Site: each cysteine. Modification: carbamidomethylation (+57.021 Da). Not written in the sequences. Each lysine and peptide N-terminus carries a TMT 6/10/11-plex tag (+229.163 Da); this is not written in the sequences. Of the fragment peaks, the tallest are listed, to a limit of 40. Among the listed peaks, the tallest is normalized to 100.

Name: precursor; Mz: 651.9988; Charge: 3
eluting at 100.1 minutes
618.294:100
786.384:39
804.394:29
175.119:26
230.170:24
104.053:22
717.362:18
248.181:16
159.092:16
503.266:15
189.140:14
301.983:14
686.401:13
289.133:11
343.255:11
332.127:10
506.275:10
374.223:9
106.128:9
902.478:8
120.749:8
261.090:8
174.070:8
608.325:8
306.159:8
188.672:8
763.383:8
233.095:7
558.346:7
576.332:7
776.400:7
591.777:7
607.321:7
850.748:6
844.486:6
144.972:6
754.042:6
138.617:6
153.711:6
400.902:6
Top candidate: GSEDVSVMEAITSLMR 99%
Formula: C78[13C]4H141N20[15N]O29S2
Calculated monoisotopic mass: 1952.9750 Da
Error: -0.2 ppm
Bonds covered: 9 of 15
Species: Drosophila melanogaster
Ion assignments: 175.12 (y1), 306.16 (y2), 506.28 (y4), 607.32 (y5), 374.22 (b2), 503.27 (b3), 618.29 (b4), 717.36 (b5), 804.39 (b6), 289.13 (y2-NH3), 902.48 (y8-H2O), 786.38 (b6-H2O), 776.40 (a6), 233.10 (internal ME-CO), 261.09 (internal ME), 332.13 (internal MEA), 104.05 (immonium M), 230.17 (cleaved tag)

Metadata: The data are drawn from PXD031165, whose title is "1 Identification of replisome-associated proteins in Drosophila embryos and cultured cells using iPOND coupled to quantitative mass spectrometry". The sample material stems from Drosophila melanogaster. Recorded for this sample: material: whole embryos; time: 3-5 h after egg laying (post-MZT); extract: iPOND streptavidin pull-down of EdU-labelled nascent chromatin; multiplexed conditions: EdU pulse and thymidine chase replicates. Cleaved with trypsin. Fragmentation: HCD.